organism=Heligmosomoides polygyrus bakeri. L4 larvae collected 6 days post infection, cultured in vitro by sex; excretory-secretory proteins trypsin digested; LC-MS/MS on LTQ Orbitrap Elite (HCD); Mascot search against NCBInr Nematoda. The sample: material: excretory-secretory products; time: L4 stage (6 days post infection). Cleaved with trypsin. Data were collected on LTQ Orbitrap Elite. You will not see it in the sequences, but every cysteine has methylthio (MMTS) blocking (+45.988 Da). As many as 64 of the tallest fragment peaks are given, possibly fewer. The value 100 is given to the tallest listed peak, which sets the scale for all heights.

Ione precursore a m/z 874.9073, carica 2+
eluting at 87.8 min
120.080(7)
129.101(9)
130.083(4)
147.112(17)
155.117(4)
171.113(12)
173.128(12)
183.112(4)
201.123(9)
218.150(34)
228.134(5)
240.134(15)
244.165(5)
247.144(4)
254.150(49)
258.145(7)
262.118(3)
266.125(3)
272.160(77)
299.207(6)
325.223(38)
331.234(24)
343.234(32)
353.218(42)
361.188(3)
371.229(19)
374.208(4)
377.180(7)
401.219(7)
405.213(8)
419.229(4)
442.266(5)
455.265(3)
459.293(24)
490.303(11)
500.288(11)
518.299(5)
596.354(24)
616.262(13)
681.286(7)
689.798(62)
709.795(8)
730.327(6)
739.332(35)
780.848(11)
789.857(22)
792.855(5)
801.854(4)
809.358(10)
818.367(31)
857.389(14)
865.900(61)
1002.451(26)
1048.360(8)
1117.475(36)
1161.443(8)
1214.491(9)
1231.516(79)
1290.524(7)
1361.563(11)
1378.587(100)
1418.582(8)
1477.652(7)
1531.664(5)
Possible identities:
#1 LGTVFNDECQHQLAK | very strong, 99%
PTMs: only the fixed ones; Calculated monoisotopic mass: 1747.8022 Da; Precursor mass error: -1.2 ppm; Bond coverage: 12 of 14; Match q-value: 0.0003; Protein: GLOBIN domain-containing protein (HPBE_LOCUS23787, A0A183GM68); Location: 133-147; Protein's organism: Heligmosomoides polygyrus; Stretches of unproven order: E8-Q10
Peak identities: 120.080 [Imm-F], 129.101 [y(1)-H2O], 147.112 [y(1)], 171.113 [b(2)], 201.123 [y(2)-NH3], 218.150 [y(2)], 240.134 [int(GTV-H2O)], 244.165 [a(3)], 247.144 [int(VF)], 254.150 [b(3)-H2O], 258.145 [int(GTV)], 262.118 [int(FN)], 266.125 [int(QH)], 272.160 [b(3)], 331.234 [y(3)], 343.234 [a(4)], 353.218 [b(4)-H2O], 361.188 [int(VFN)], 371.229 [b(4)], 405.213 [int(GTVF)], 442.266 [y(4)-NH3], 459.293 [y(4)], 490.303 [a(5)], 500.288 [b(5)-H2O], 518.299 [b(5)], 596.354 [y(5)], 616.262 [y(10)^2+], 681.286 [y(11)-NH3^2+], 689.798 [y(11)^2+], 709.795 [b(12)^2+], 739.332 [y(12)^2+], 780.848 [y(13)-H2O^2+], 789.857 [y(13)^2+], 792.855 [b(14)-H2O^2+], 801.854 [b(14)^2+], 809.358 [y(14)-H2O^2+], 818.367 [y(14)^2+], 865.900 [precursor-H2O^2+], 1002.451 [y(8)], 1117.475 [y(9)], 1214.491 [y(10)-NH3], 1231.516 [y(10)], 1290.524 [b(11)], 1361.563 [y(11)-NH3], 1378.587 [y(11)], 1418.582 [b(12)], 1477.652 [y(12)], 1531.664 [b(13)]